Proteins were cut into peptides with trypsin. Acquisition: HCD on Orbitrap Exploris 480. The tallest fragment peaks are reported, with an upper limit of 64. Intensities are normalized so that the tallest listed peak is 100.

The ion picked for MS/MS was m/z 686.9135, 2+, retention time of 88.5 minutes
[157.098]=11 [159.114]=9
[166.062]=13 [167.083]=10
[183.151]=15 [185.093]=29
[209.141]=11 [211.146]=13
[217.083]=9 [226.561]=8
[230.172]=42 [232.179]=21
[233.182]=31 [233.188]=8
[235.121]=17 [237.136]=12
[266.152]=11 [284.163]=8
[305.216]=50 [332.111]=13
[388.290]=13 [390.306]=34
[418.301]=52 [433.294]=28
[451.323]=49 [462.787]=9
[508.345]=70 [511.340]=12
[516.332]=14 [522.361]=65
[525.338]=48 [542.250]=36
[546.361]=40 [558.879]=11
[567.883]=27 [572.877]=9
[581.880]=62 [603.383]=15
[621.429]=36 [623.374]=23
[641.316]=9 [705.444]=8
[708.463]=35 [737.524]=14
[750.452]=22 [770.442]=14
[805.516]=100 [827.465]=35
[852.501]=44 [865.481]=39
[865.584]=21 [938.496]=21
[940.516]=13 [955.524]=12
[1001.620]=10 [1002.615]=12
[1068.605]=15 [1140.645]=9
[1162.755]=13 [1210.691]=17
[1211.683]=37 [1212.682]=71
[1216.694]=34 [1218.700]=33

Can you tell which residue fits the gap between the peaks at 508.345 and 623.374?
That is a gap of 115.029, so it matches aspartate (D) (residue mass 115.027).

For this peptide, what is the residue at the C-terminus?
It is lysine (K).

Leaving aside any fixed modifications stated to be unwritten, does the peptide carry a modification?
Yes. On the peptide: a TMTpro tag on the N-terminus and a TMTpro tag on K7.

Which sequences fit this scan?
[TMTpro]-LQGFDGK[TMTpro]
ID confidence: almost certain

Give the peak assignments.
mz,ion
305.216,intact tag
390.306,a1
418.301,b1
451.323,y1
508.345,y2
546.361,b2
603.383,b3
623.374,y3
750.452,b4
770.442,y4
827.465,y5
865.481,b5
938.496,y6-NH3
955.524,y6

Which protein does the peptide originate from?
Triple functional domain protein (Trio, Q0KL02), residues 2151 to 2157.

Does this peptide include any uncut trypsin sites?
No, none.